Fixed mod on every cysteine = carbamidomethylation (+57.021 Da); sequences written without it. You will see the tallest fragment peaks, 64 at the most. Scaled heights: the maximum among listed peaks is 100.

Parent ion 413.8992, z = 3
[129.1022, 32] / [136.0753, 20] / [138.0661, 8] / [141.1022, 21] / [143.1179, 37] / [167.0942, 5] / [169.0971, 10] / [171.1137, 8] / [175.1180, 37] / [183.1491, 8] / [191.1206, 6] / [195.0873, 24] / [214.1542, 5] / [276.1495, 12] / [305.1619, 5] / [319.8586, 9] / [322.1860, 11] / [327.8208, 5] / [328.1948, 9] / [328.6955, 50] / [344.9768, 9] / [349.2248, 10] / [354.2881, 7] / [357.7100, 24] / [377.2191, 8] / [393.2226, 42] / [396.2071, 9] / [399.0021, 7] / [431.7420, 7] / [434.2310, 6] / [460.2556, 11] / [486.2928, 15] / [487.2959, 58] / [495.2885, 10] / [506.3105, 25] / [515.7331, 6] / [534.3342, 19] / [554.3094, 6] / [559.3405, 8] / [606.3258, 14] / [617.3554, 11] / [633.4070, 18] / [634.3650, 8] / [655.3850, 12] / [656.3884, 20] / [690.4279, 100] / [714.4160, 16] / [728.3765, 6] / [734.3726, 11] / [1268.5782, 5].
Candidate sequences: {"K(me2)GYTQQLAFR": "low, 60%"}
Precursor neutral mass: 1238.676 Da
Assignments:
y1: 175.1180
y2: 322.1860
y3: 393.2226
y4: 506.3105
y5: 634.3650
b2: 214.1542
b3: 377.2191
b5: 606.3258
b6: 734.3726
y2-NH3: 305.1619
b4-H2O: 460.2556
a3: 349.2248
imm Y: 136.0753

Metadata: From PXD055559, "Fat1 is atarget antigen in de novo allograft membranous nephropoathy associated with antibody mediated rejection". The sample originates from Homo sapiens. The sample: material: kidney allograft glomeruli (laser-microdissected, FFPE). Proteolytic enzyme: trypsin. Acquisition was done on Q Exactive.